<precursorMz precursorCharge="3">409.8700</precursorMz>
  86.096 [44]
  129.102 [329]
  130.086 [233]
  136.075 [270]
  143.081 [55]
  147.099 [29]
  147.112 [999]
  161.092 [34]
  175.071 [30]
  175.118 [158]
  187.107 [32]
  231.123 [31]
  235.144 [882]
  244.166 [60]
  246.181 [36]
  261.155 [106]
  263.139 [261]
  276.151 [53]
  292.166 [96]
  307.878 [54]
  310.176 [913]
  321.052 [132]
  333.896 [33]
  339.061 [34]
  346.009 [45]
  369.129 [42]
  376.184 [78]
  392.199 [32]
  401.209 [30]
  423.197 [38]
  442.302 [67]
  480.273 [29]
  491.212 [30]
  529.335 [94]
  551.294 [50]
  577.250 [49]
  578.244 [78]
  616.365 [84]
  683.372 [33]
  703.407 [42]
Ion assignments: 86.096 is L/I immonium, 129.102 is y1-H2O, 130.086 is y1-NH3, 147.112 is y1, 261.155 is y2, 276.151 is b5 2+, 376.184 is y3, 423.197 is int. HGID, 491.212 is y4, 551.294 is b5, 578.244 is y5
First choice: KHGIDVSDN[+0.9840]NK, about even, 60% / KHGIDVSDNN[+0.9840]K, about even, 40%

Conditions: Sample details: organism: Saccharomyces cerevisiae. For digestion, trypsin was used. The peptide ions were fragmented by HCD.